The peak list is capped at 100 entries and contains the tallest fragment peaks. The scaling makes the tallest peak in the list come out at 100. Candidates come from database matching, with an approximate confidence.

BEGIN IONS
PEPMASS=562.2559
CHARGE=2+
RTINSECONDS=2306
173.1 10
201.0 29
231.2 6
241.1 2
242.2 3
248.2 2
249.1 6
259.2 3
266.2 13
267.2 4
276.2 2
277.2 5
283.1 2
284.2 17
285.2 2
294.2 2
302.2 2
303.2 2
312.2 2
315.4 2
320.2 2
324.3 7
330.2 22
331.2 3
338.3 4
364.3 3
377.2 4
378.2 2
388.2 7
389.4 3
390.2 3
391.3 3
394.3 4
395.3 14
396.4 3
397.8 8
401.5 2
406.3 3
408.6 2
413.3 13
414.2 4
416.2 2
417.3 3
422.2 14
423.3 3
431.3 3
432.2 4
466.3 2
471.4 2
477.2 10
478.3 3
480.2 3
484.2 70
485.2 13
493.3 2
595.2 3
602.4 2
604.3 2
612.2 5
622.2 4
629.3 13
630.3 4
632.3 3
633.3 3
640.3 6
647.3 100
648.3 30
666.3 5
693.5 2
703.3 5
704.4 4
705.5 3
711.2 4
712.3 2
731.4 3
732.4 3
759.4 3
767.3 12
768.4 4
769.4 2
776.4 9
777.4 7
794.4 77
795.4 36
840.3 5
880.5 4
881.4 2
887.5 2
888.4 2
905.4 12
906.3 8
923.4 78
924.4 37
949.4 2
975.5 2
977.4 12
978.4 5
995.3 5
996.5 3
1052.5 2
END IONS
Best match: AEEFYAEHK (99%)
Molecular formula: C51H70N12O17
Monoisotopic mass: 1122.4982 Da
Source protein: Nucleoside diphosphate kinase (ndk, Q6MGU4)
Precursor neutral mass: 1122.497 Da
Stretches of unproven order: A1-E2
Assigned peaks: 173.1 is a2+ | 201.0 is b2+ | 266.2 is y2-H2O+ | 284.2 is y2+ | 302.2 is a3+ | 330.2 is b3+ | 395.3 is y3-H2O+ | 396.4 is y3-H2O+ isotope | 397.8 is y6++ | 413.3 is y3+ | 414.2 is y3+ isotope | 466.3 is y4-H2O+ | 477.2 is b4+ | 478.3 is b4+ isotope | 484.2 is y4+ | 485.2 is y4+ isotope | 622.2 is b5-H2O+ | 629.3 is y5-H2O+ | 640.3 is b5+ | 647.3 is y5+ | 648.3 is y5+ isotope | 711.2 is b6+ | 712.3 is b6+ isotope | 776.4 is y6-H2O+ | 794.4 is y6+ | 795.4 is y6+ isotope | 840.3 is b7+ | 905.4 is y7-H2O+ | 923.4 is y7+ | 924.4 is y7+ isotope | 977.4 is b8+ | 978.4 is b8+ isotope

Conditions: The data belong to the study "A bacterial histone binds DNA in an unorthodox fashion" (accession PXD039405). The sample: organism: Bdellovibrio bacteriovorus; material: cells; extract: sucrose gradient top fraction (soluble cytosolic proteins); method: LTQ Orbitrap Velos, CID, 120 min stepped gradient. Protease used: trypsin. Tandem mass spectra were obtained by CID. MS2 resolution: low (0.5 m/z tolerance).